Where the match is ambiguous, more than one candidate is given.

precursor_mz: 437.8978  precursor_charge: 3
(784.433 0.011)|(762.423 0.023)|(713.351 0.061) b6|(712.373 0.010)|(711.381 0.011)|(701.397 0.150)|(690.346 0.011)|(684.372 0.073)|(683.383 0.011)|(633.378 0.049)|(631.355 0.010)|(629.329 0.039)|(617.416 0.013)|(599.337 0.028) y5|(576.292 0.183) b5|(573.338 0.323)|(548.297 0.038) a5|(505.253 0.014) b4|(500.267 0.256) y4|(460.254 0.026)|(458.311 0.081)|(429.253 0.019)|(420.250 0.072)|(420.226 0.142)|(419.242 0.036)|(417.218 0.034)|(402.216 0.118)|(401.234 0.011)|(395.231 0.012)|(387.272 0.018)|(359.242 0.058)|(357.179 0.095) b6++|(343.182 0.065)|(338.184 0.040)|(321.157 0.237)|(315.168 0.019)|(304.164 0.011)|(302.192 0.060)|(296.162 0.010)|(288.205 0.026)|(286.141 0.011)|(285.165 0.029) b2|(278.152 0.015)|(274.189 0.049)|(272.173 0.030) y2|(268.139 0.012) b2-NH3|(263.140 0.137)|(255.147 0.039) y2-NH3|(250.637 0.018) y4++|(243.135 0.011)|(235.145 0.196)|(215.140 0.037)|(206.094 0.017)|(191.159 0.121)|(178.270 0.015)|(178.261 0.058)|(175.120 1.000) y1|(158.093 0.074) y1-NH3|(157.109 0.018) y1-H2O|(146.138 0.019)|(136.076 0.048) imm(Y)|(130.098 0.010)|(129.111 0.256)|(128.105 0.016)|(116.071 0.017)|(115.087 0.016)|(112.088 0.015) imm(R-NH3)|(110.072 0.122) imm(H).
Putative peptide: RQGYAHVPMPR
Chance of being right: 99%
Chemical formula: C57H90N20O14S; Theoretical neutral mass: 1310.6666 Da; Error: +3.8 ppm; Explained intensity: 42%; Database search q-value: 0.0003; Protein match: Zn-dependent protease protein (tldD, Q2KBM5); Precursor neutral mass: 1310.672 Da; Residues whose order the peaks leave open: R1-Q2, G3-Y4, P8-M9

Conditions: The sample analysed here came from Rhizobium etli CFN 42. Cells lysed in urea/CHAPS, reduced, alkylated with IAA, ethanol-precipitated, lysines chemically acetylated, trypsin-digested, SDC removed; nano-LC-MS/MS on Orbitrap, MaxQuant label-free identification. The sample: strain: CFN42; material: bacteroids from root nodules; setting: symbiosis with Phaseolus vulgaris; time: 18 days post-inoculation. Protease for the digest: trypsin. Fragmentation was carried out by HCD, with LTQ as the instrument.